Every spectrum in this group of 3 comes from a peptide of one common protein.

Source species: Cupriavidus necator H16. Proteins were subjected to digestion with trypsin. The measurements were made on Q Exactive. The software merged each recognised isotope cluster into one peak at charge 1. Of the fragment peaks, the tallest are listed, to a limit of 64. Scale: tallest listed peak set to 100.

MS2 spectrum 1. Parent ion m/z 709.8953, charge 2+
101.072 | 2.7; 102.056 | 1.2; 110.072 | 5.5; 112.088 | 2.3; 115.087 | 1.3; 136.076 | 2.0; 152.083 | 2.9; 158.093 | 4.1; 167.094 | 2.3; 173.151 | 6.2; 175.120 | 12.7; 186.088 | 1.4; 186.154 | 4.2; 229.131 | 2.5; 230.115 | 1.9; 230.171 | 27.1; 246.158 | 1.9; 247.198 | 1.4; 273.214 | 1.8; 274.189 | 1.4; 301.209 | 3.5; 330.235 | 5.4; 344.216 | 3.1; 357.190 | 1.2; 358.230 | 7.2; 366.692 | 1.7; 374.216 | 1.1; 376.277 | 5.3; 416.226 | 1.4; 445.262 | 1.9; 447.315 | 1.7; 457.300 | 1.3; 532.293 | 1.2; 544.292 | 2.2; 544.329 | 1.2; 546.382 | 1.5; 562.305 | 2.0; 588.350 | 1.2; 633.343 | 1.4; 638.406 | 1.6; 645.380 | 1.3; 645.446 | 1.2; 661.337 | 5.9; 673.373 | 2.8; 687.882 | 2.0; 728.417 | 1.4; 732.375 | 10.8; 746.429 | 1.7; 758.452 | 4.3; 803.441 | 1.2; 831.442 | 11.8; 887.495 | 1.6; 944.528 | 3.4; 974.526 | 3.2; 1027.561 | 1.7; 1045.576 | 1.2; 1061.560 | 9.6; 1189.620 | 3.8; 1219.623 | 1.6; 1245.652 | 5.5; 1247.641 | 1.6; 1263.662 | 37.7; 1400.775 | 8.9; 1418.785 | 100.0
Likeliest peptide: (tmt)-QSSEAVLTQAR
How sure: 0.99
Annotated peaks:
175.120  y1+
246.158  y2+
374.216  y3+
588.350  y5+
344.216  y6++
758.452  y7+
887.495  y8+
974.526  y9+
1061.560  y10+
358.230  b1+
445.262  b2+
532.293  b3+
661.337  b4+
732.375  b5+
831.442  b6+
944.528  b7+
1045.576  b8+
158.093  y1-NH3+
229.131  y2-NH3+
357.190  y3-NH3+
1027.561  b8-H2O+
330.235  a1+
633.343  a4+
1418.785  parent+
101.072  imm Q
102.056  imm E
112.088  imm R-NH3
230.171  cleaved tag

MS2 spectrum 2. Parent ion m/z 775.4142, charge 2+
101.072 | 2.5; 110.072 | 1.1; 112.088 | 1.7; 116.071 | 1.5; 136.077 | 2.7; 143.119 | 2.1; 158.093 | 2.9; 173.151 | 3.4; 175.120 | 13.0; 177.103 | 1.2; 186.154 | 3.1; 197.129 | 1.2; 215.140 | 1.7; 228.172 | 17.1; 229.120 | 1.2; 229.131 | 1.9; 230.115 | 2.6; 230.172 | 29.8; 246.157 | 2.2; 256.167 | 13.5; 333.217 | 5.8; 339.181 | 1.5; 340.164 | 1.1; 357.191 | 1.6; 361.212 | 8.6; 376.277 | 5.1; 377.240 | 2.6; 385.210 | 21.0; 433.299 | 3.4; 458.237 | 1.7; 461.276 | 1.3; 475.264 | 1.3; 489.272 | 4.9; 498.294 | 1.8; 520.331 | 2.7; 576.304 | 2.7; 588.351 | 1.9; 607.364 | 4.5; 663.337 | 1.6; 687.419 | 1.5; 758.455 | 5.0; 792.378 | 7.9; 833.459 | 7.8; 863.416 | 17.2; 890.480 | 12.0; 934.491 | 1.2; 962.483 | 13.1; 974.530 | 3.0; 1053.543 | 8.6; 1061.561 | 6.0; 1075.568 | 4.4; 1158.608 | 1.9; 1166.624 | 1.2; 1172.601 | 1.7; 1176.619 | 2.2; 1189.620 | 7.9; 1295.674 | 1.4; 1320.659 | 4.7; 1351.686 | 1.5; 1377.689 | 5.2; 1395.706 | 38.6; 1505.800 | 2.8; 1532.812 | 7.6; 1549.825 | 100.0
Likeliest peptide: (tmt)-MQSSEAVLTQAR
How sure: 0.99
Annotated peaks:
175.120  y1+
246.157  y2+
475.264  y4+
588.351  y5+
687.419  y6+
758.455  y7+
974.530  y9+
1061.561  y10+
1189.620  y11+
361.212  b1+
489.272  b2+
576.304  b3+
663.337  b4+
792.378  b5+
863.416  b6+
962.483  b7+
1075.568  b8+
1176.619  b9+
158.093  y1-NH3+
229.131  y2-NH3+
357.191  y3-NH3+
458.237  y4-NH3+
1172.601  y11-NH3+
1158.608  b9-H2O+
333.217  a1+
461.276  a2+
934.491  a7+
1549.825  parent+
101.072  imm Q
112.088  imm R-NH3
230.172  cleaved tag

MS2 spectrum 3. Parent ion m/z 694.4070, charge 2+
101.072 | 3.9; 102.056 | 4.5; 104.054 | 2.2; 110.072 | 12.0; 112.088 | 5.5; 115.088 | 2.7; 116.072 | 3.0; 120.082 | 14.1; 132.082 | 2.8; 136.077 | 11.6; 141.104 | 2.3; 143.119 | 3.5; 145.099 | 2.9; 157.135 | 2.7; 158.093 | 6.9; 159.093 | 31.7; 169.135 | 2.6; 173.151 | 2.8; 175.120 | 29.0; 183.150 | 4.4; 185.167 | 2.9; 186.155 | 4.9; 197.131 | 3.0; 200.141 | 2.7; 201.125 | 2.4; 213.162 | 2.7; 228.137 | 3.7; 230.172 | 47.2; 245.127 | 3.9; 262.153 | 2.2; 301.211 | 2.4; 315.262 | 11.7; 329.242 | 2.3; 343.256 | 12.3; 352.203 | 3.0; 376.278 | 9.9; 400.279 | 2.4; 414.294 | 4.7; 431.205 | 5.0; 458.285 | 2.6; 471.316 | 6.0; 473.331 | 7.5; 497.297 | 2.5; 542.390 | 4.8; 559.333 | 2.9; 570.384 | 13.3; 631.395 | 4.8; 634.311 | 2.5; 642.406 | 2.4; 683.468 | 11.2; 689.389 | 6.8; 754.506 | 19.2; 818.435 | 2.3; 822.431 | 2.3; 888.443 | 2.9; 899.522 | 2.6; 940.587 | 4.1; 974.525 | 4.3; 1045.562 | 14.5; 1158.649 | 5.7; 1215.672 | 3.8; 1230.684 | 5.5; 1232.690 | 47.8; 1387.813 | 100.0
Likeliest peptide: (tmt)-LAGVLAWWSR
How sure: 0.99
Annotated peaks:
175.120  y1+
262.153  y2+
634.311  y4+
818.435  y6+
974.525  y8+
1045.562  y9+
343.256  b1+
414.294  b2+
471.316  b3+
570.384  b4+
683.468  b5+
754.506  b6+
940.587  b7+
158.093  y1-NH3+
245.127  y2-NH3+
431.205  y3-NH3+
315.262  a1+
542.390  a4+
1387.813  parent+
228.137  internal-AGV
112.088  imm R-NH3
159.093  imm W
230.172  cleaved tag

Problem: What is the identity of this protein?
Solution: BON domain-containing protein (H16_B1103, Q0K280).

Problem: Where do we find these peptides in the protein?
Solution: MQSSEAVLTQAR (1-12), QSSEAVLTQAR (2-12), LAGVLAWWSR (148-157).

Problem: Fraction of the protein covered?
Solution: 22/243 residues (9%).